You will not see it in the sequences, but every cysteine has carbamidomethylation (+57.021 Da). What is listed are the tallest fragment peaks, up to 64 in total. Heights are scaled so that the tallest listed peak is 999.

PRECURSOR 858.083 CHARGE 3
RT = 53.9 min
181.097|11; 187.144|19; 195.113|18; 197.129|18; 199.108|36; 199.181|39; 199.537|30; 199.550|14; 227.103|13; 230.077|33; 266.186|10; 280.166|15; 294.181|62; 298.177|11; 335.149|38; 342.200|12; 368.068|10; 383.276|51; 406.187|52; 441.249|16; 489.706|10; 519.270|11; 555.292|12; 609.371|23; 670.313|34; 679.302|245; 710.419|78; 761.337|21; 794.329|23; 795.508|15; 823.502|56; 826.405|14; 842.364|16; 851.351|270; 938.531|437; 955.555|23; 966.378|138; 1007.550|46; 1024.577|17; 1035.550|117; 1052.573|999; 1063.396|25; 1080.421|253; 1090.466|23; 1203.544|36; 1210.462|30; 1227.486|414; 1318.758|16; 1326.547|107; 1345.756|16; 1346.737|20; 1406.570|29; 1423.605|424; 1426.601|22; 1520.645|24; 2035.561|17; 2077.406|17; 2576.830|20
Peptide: LLRPETIDNPPVFNDGDCLACR
Est. probability: 0.99
Mods: only the fixed ones
Formula: C109H174N32O36S2
Matched intensity: 89%
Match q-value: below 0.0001
Source protein: ZU5 domain-containing protein (A0A5K4FE98)
Location: 1263-1284
Organism: Schistosoma mansoni
Neutral mass: 2571.227 Da
Residues the ladder does not order: L1-R3, P4-E5, C21-R22
Explained peaks: internal-PP at 195.113; internal-PV at 197.129; internal-PE-CO at 199.108; a2 at 199.181; internal-PE at 227.103; internal-DN at 230.077; internal-PPV at 294.181; y2 at 335.149; b3 at 383.276; y3 at 406.187; internal-PPVF at 441.249; y4 at 519.270; internal-PPVFN at 555.292; b5 at 609.371; y5 at 679.302; b6 at 710.419; y6 at 794.329; a7 at 795.508; b7 at 823.502; y7 at 851.351; b8 at 938.531; y8 at 966.378; a9 at 1024.577; b9-NH3 at 1035.550; b9 at 1052.573; y9-NH3 at 1063.396; y9 at 1080.421; y10-NH3 at 1210.462; y10 at 1227.486; y11 at 1326.547; b12 at 1345.756; y12-NH3 at 1406.570; y12 at 1423.605

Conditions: The sample is from Schistosoma mansoni. The sample: material: esophageal fragment; time: adult, 45 days after mouse infection. The digesting enzyme was trypsin.